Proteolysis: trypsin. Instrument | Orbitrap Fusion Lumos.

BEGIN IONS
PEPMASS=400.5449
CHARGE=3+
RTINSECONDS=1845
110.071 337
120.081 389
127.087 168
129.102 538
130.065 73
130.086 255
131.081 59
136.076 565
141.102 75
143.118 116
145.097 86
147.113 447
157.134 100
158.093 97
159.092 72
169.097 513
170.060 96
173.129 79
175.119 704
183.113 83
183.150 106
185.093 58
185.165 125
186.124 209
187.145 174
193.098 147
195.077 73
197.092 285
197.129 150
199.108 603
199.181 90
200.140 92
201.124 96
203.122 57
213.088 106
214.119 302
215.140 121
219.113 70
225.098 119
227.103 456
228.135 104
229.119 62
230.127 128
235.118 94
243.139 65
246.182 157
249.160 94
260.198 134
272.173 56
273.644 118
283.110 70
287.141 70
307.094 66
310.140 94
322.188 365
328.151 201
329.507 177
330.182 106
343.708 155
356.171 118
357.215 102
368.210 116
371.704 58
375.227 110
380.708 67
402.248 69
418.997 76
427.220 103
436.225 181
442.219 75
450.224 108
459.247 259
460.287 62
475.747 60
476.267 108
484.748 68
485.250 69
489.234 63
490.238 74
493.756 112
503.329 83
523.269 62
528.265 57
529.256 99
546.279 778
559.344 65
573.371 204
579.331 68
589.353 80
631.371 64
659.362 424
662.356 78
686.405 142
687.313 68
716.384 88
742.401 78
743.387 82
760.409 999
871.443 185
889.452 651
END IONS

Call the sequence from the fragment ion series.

With a charge of 3+, the precursor at m/z 400.5449 amounts to 1198.613 Da as a neutral molecule.

The y ladder begins at 19.018 (water plus a proton) and is read from the C-terminus:
y1 175.119: +156.101 = R
y2 322.188: +147.069 = F
y3 459.247: +137.059 = H
y4 546.279: +87.032 = S
y5 659.362: +113.083 = L/I
y6 760.409: +101.047 = T
y7 889.452: +129.043 = E
Whole peptide (MH+) minus the last y ion: 310.17 = unidentified residues

From these steps alone: (310.17 Da)ETLSHFR. L is written for L/I.

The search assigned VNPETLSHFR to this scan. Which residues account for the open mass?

The gap of 310.17 is VNP, calculated 310.164.
The whole peptide comes to 1198.609 Da, against 1198.613 measured.

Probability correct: 0.99
What each peak is:
  175.12 y1
  322.19 y2
  459.25 y3
  230.13 y3++
  546.28 y4
  273.64 y4++
  659.36 y5
  330.18 y5++
  760.41 y6
  380.71 y6++
  889.45 y7
  493.76 y8++
  329.51 y8+++
  214.12 b2
  158.09 y1-NH3
  442.22 y3-NH3
  528.27 y4-H2O
  529.26 y4-NH3
  742.40 y6-H2O
  743.39 y6-NH3
  371.70 y6-H2O++
  871.44 y7-H2O
  436.23 y7-H2O++
  484.75 y8-H2O++
  197.09 b2-NH3
  186.12 a2
  173.13 internal LS-CO
  183.11 internal LS-H2O
  187.15 internal TL-CO
  197.13 internal TL-H2O
  199.11 internal PE-CO
  201.12 internal LS
  215.14 internal TL
  225.10 internal SH
  227.10 internal PE
  310.14 internal PET-H2O
  328.15 internal PET
  485.25 internal LSHF
  110.07 Imm-H
  120.08 Imm-F